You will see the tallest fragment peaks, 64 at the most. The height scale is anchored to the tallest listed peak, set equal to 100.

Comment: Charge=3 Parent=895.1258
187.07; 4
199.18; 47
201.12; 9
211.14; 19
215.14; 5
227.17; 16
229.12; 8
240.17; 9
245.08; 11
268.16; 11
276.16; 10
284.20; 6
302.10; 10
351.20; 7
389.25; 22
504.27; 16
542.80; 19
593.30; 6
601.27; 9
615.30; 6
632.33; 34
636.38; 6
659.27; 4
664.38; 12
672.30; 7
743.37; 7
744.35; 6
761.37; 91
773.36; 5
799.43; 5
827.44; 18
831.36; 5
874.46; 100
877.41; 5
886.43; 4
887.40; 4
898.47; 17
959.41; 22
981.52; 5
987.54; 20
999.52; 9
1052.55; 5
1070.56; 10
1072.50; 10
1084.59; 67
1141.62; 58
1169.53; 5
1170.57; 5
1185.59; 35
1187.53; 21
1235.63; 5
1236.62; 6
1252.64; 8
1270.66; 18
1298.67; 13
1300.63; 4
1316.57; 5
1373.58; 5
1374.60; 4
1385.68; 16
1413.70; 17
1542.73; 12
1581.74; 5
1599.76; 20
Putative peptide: LIGATAHYATADLDEGPIIEQDITR
ID confidence: very high, 99%
Lower-ranked matches: none
Molecular formula: C117H187N31O41; Calculated mass: 2682.3501 Da; Mass error: +2.0 ppm; Intensity explained: 84%; Cleavages seen: 19 of 24; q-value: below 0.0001; Protein: Formyl transferase N-terminal domain-containing protein (PTTT1_LOCUS29656, A0A8J9TPY3); Organism: Phaeodactylum tricornutum; Order taken from the database: A4-H7, T24-R25
Ion assignments: {"874.46": "y7", "761.37": "y6", "1084.59": "y9", "1141.62": "y10", "199.18": "a2", "1185.59": "b12", "632.33": "y5", "389.25": "y3", "1599.76": "b16", "987.54": "y8", "542.80": "y9^2+", "211.14": "int. PI", "1270.66": "y11", "827.44": "b8", "1413.70": "b14", "898.47": "b9", "504.27": "y4", "1385.68": "y12", "227.17": "b2", "1298.67": "b13", "1542.73": "b15", "664.38": "b7", "268.16": "int. GPI", "245.08": "int. DE", "276.16": "y2", "302.10": "int. DEG", "1070.56": "b11", "999.52": "b10", "201.12": "int. DL-CO", "229.12": "int. DL", "1252.64": "y11-H2O", "743.37": "y6-H2O", "744.35": "y6-NH3", "615.30": "y5-NH3", "593.30": "b12^2+", "284.20": "b3", "636.38": "a7", "215.14": "int. IT", "1052.55": "b11-H2O", "1581.74": "b16-H2O", "187.07": "int. AD"}

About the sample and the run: The biological source of the sample is Phaeodactylum tricornutum. Sample conditions: material: cells. Peptides were generated by digestion with trypsin. Instrument: Q Exactive Plus.